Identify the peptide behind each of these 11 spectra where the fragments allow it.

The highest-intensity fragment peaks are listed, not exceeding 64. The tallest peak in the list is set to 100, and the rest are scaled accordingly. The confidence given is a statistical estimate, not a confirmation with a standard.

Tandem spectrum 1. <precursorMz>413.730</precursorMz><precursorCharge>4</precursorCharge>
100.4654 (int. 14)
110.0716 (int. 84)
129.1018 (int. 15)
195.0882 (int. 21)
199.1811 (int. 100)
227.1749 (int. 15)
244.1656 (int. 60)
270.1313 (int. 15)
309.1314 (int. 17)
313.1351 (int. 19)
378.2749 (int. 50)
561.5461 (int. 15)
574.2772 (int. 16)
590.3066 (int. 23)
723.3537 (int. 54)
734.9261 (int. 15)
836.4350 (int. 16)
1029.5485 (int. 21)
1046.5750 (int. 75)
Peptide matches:
* LLANGHPILNNNHPK (0.90)
Theoretical neutral mass: 1650.8954 Da | Share of listed intensity explained: 74% | Cleavages seen: 5 of 14 | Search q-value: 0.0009 | Protein's organism: Mus musculus
Peak labels:
  110.07 Imm-H
  129.10 y1-H2O
  195.09 GH internal
  199.18 a2
  227.17 b2
  244.17 y2
  309.13 NGH internal
  723.35 y6
  836.44 y7
  1029.55 y9-NH3
  1046.58 y9

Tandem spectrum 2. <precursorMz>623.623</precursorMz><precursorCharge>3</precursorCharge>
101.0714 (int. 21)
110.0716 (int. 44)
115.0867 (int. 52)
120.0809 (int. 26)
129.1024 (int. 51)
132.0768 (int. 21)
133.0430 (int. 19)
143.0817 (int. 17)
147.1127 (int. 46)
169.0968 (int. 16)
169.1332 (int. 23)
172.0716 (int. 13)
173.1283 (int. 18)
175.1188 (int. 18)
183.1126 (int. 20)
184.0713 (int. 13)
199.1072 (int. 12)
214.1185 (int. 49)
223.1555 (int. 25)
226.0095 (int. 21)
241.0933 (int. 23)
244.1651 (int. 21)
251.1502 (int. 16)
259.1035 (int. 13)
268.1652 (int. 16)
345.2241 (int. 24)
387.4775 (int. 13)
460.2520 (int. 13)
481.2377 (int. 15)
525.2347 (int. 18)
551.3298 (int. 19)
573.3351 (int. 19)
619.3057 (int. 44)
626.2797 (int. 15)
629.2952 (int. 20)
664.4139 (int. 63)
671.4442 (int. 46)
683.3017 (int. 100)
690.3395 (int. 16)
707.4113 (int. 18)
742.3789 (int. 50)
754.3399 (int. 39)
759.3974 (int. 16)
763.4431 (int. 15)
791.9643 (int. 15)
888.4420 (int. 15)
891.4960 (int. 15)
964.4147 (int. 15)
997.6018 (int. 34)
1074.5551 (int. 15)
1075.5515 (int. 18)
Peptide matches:
* LGPVDM[Oxidation]LVNC[Carbamidomethyl]AGTSM[Oxidation]SGK (0.90)
Theoretical neutral mass: 1867.8478 Da | Share of listed intensity explained: 36% | Cleavages seen: 8 of 17 | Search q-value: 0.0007 | Protein's organism: Mus musculus
Peak labels:
  129.10 y1-H2O
  133.04 Imm-C(cam)
  147.11 y1
  268.17 b3
  525.23 y5
  619.31 y7-CH4SO
  626.28 y6
  629.30 b6
  683.30 y7
  690.34 y8-CH4SO
  742.38 b7
  754.34 y8
  891.50 b9-CH4SO
  964.41 y10-CH4SO

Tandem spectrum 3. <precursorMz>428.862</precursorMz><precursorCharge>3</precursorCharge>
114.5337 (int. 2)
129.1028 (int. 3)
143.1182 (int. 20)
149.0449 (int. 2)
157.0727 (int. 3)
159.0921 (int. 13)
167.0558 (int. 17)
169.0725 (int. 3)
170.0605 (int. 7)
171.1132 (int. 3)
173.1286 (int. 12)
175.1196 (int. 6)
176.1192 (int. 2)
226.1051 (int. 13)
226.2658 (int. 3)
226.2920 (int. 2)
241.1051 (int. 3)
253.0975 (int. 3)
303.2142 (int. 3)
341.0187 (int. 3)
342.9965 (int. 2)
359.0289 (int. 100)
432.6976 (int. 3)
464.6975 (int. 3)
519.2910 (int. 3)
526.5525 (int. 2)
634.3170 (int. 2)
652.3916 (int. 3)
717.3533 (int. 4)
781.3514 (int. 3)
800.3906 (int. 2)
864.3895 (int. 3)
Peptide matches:
* AVWM[Oxidation]M[Oxidation]DSEKR (0.99)
Theoretical neutral mass: 1283.5638 Da | Share of listed intensity explained: 26% | Cleavages seen: 7 of 9 | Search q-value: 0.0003 | Protein's organism: Mus musculus
Peak labels:
  143.12 a2
  159.09 Imm-W
  171.11 b2
  175.12 y1
  303.21 y2
  432.70 y7-CH4SO^2+
  464.70 y7^2+
  519.29 y4
  634.32 y5
  717.35 y6-CH4SO
  781.35 y6
  864.39 y7-CH4SO

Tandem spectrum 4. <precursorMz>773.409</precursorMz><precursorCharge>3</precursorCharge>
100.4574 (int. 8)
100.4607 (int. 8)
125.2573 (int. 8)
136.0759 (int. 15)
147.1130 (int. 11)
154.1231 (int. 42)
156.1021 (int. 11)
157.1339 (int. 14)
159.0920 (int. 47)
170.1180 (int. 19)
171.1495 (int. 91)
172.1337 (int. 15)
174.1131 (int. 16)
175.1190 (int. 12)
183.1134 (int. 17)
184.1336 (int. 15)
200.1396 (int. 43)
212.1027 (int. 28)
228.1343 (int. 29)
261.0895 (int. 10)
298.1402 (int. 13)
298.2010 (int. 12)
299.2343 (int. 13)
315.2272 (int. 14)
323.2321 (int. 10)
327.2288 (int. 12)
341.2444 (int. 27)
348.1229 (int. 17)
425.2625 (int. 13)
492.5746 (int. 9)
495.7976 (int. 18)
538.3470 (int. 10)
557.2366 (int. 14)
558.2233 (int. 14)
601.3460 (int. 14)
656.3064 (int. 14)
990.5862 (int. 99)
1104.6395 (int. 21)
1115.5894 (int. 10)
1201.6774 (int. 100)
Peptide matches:
* QVSMEVISGWPNPQNLLHIR (0.90)
Theoretical neutral mass: 2317.2001 Da | Share of listed intensity explained: 56% | Cleavages seen: 7 of 19 | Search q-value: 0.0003 | Protein's organism: Mus musculus
Peak labels:
  159.09 Imm-W
  175.12 y1
  200.14 a2
  212.10 PN internal
  228.13 b2
  261.09 ME internal
  298.14 b3-NH3
  348.12 SME internal
  425.26 y3
  495.80 y8^2+
  538.35 y4
  557.24 b5-H2O
  558.22 b5-NH3
  601.35 y10^2+
  656.31 b6-H2O
  990.59 y8
  1104.64 y9
  1201.68 y10

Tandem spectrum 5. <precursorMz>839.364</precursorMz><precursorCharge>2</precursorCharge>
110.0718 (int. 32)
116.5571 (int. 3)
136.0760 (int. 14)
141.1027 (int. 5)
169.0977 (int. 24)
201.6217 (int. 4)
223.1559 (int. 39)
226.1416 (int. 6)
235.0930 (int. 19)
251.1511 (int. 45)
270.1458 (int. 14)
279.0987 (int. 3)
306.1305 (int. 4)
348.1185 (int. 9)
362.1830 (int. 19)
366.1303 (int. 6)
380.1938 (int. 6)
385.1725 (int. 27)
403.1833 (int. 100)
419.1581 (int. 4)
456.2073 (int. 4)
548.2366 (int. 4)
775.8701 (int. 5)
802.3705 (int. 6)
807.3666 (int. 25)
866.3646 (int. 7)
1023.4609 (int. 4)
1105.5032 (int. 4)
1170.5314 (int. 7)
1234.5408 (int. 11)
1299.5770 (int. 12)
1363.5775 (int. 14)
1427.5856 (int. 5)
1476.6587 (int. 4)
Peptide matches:
* HLEEM[Oxidation]GVSEEM[Oxidation]QAR (0.60)
Peak labels:
  110.07 Imm-H
  223.16 a2
  251.15 b2
  362.18 b3-H2O
  380.19 b3
  802.37 y7-CH4SO
  807.37 prec-CH4SO^2+
  866.36 y7
  1234.54 y11-CH4SO
  1363.58 y12-CH4SO
  1427.59 y12
  1476.66 y13-CH4SO

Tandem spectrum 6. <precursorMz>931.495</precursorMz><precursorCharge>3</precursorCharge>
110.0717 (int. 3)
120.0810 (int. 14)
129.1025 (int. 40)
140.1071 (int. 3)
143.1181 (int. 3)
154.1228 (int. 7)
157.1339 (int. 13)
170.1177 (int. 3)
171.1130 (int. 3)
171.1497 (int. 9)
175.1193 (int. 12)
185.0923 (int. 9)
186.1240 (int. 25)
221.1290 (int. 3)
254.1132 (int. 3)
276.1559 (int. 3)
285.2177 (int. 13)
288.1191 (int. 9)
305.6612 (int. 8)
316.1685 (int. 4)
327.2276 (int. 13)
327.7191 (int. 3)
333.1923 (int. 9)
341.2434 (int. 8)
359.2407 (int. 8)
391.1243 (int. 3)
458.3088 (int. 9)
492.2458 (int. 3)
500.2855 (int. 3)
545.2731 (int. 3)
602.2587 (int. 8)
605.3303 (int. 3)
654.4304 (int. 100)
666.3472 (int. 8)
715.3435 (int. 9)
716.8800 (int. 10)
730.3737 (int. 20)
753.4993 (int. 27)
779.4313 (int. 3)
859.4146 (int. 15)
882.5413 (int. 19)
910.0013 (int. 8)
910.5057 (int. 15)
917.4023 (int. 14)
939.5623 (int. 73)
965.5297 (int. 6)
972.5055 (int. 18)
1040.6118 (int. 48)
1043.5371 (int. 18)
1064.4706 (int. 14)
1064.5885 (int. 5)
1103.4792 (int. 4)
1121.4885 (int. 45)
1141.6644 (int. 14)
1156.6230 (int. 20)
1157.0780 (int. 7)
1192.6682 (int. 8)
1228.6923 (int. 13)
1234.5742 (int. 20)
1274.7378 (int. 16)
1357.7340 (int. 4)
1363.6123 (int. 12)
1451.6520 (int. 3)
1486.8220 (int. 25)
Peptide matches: no reliable match

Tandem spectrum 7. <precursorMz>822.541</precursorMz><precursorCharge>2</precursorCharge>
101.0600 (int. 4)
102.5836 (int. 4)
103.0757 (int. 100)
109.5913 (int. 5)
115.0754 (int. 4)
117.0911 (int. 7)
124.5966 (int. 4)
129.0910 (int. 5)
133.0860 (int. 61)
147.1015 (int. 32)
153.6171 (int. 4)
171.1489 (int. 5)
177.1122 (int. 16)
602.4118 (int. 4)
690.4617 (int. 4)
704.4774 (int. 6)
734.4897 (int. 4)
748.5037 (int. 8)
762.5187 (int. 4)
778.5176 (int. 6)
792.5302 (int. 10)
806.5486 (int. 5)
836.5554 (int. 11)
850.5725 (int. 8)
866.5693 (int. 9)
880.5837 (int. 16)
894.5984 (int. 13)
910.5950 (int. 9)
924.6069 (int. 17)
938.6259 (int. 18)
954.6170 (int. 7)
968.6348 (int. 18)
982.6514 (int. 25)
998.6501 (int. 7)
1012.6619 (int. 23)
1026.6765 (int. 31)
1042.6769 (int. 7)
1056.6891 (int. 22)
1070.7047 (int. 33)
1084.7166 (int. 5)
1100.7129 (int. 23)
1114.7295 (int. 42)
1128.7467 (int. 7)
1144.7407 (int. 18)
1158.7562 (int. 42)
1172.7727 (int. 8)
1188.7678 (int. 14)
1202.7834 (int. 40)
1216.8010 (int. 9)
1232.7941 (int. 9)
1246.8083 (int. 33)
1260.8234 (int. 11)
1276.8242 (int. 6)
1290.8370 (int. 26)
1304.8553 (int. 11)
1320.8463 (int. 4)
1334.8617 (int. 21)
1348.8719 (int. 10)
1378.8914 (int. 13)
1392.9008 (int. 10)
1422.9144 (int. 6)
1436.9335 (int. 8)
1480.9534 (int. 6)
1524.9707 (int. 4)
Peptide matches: no peptide assigned

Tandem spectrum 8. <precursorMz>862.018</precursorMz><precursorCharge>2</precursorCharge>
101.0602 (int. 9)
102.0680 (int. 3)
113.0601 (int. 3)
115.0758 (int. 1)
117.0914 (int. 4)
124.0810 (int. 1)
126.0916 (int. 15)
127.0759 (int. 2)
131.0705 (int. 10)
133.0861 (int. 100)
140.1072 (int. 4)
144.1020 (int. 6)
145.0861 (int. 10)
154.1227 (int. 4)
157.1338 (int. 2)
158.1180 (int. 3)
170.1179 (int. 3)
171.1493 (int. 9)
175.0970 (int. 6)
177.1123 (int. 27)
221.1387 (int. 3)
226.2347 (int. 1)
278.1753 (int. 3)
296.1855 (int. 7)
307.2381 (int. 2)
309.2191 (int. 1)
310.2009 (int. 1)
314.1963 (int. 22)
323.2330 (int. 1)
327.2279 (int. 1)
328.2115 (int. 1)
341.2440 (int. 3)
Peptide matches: unidentified

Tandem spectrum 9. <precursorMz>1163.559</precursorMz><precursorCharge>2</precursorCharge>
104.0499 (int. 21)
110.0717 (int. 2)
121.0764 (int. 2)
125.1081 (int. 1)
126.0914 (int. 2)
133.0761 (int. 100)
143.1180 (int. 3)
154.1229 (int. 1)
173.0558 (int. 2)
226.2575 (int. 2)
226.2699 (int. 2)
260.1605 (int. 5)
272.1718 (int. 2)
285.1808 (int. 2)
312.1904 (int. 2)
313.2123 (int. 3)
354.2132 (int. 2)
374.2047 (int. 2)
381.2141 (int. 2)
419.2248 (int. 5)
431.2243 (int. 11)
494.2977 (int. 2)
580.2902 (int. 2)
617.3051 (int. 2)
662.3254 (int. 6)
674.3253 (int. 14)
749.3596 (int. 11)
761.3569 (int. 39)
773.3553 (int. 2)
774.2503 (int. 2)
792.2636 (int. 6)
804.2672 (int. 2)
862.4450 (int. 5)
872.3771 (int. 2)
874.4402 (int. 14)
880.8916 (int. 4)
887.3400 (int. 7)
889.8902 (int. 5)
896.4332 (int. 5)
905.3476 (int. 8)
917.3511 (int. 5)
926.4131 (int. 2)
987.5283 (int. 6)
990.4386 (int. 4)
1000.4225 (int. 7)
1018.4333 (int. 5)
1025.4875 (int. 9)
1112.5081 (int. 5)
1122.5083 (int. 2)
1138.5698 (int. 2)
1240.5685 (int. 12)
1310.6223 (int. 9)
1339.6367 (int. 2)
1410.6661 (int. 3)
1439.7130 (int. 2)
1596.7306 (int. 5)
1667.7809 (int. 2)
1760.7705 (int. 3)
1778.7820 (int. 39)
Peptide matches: no peptide assigned

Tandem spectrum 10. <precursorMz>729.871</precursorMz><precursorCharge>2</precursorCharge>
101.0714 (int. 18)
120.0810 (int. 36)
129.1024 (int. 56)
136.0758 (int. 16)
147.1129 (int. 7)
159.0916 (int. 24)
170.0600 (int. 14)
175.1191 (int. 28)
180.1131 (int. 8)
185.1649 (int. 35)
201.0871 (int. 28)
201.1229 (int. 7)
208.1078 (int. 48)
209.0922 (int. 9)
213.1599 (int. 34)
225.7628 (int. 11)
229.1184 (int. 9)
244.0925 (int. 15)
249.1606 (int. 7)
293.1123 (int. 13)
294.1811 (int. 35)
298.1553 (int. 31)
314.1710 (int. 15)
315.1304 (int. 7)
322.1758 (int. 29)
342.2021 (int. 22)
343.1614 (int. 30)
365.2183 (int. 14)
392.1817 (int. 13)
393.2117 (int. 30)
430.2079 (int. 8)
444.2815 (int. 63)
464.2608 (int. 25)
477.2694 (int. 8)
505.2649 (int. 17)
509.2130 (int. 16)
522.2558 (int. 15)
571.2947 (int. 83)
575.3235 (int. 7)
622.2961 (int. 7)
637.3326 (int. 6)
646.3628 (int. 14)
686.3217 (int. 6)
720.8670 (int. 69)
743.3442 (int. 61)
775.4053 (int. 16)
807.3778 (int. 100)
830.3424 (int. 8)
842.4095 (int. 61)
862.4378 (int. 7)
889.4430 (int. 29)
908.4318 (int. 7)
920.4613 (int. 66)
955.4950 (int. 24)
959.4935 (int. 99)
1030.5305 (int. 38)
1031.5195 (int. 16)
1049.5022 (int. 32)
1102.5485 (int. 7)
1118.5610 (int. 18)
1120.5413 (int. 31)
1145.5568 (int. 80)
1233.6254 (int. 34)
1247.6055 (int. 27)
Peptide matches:
* QPIAEIGQIC[Carbamidomethyl]SSR (0.99)
Theoretical neutral mass: 1457.7297 Da | Share of listed intensity explained: 31% | Cleavages seen: 8 of 12 | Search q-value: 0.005 | Protein's organism: Mus musculus
Peak labels:
  101.07 a1
  175.12 y1
  208.11 b2-H2O
  209.09 b2-NH3
  314.17 IAE internal
  322.18 b3-NH3
  393.21 b4-NH3
  509.21 y4
  522.26 b5-NH3
  622.30 y5
  720.87 prec-H2O^2+
  807.38 y7
  920.46 y8
  1049.50 y9
  1120.54 y10
  1233.63 y11

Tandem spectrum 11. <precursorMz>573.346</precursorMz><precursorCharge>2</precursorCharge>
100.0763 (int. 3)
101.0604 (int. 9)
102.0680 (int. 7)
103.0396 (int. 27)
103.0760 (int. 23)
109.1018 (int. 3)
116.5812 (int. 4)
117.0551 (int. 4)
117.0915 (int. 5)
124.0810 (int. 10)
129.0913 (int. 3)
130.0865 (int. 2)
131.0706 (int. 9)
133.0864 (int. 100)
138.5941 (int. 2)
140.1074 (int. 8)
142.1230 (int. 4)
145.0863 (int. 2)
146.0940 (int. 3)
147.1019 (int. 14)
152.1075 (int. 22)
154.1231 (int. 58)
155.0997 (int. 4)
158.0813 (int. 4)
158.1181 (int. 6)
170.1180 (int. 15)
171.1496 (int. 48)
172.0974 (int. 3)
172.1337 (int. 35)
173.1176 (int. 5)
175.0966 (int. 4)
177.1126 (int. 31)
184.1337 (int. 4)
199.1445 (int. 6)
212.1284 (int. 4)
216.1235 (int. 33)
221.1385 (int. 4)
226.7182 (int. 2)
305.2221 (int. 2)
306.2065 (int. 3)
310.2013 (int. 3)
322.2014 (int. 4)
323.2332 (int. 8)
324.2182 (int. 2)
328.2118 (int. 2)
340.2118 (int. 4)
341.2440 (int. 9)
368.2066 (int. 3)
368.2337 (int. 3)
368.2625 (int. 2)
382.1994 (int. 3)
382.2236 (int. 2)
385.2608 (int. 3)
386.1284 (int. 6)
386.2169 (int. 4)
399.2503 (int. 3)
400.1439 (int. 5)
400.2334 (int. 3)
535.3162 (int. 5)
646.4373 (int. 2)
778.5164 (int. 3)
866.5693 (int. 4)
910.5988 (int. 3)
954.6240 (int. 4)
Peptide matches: none found

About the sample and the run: The sample under study is from Mus musculus. The sample: strain: NIH3T3; material: cell lysate; extract: biotinylated 20(S)-hydroxycholesterol probe pulldown. Digested with trypsin. Fragment ions were generated by HCD.